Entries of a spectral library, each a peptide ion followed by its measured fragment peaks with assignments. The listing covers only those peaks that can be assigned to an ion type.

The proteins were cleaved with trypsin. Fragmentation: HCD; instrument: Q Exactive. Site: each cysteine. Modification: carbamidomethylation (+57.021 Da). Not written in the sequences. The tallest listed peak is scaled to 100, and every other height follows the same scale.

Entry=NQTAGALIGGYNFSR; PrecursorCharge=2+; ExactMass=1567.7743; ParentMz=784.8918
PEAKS
120.081 = 21 <imm(F)>
136.075 = 58 <imm(Y)>
175.119 = 44 <y1>
226.082 = 43 <b2-NH3>
243.108 = 54 <b2>
326.145 = 30 <b3-H2O>
344.154 = 18 <b3>
743.352 = 13 <y6>
800.367 = 100 <y7>
913.452 = 61 <y8>
1026.534 = 47 <y9>
1097.572 = 20 <y10>
1154.595 = 66 <y11>
1225.633 = 43 <y12>
1326.671 = 47 <y13>
Probability correct: 99%

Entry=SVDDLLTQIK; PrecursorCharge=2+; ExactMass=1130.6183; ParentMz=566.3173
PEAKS
129.102 = 3 <y1-H2O>
130.086 = 4 <y1-NH3>
147.113 = 5 <y1>
159.113 = 100 <a2>
187.107 = 21 <b2>
215.139 = 2 <LT internal>
227.175 = 3 <LL internal>
230.113 = 7 <TQ internal>
231.061 = 2 <DD internal>
260.197 = 6 <y2>
302.135 = 3 <b3>
325.186 = 3 <LTQ-H2O internal>
343.198 = 4 <LTQ internal>
344.145 = 11 <DDL internal>
370.243 = 3 <y3-H2O>
371.228 = 4 <y3-NH3>
388.254 = 3 <y3>
399.149 = 2 <b4-H2O>
417.161 = 3 <b4>
456.280 = 2 <LLTQ internal>
457.225 = 5 <DDLL internal>
489.302 = 16 <y4>
602.386 = 10 <y5>
715.472 = 6 <y6>
830.500 = 5 <y7>
927.514 = 2 <y8-H2O>
928.506 = 2 <y8-NH3>
945.524 = 20 <y8>
Probability correct: 99%

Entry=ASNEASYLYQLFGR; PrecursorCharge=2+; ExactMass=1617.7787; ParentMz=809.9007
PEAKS
120.081 = 73 <imm(F)>
159.076 = 22 <b2>
232.140 = 28 <y2>
315.129 = 27 <NEA internal>
379.208 = 26 <y3>
402.161 = 24 <b4>
492.291 = 29 <y4>
620.348 = 26 <y5>
783.414 = 76 <y6>
896.496 = 60 <y7>
1059.559 = 47 <y8>
1146.592 = 100 <y9>
1217.630 = 63 <y10>
Probability correct: 99%

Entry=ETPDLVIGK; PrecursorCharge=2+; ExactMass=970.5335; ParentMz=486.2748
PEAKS
129.102 = 91 <y1-H2O>
130.086 = 41 <y1-NH3>
147.112 = 57 <y1>
203.102 = 35 <a2>
204.134 = 62 <y2>
213.087 = 100 <b2-H2O>
317.218 = 58 <y3>
326.170 = 67 <PDL internal>
371.228 = 77 <y7(2+)>
416.287 = 21 <y4>
425.238 = 48 <PDLV internal>
529.369 = 33 <y5>
644.396 = 45 <y6>
741.449 = 41 <y7>
Probability correct: 99%

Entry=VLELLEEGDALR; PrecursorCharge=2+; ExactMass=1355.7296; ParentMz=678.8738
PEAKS
175.119 = 51 <y1>
185.165 = 100 <a2>
213.159 = 91 <b2>
215.138 = 22 <LE-CO internal>
243.133 = 40 <LE internal>
271.177 = 10 <y2-NH3>
342.201 = 57 <b3>
356.216 = 21 <LEL internal>
359.239 = 32 <y3>
455.286 = 18 <b4>
531.287 = 36 <y5>
660.329 = 49 <y6>
771.363 = 9 <y7-H2O>
789.373 = 75 <y7>
902.455 = 72 <y8>
1015.537 = 45 <y9>
1144.583 = 48 <y10>
Probability correct: 99%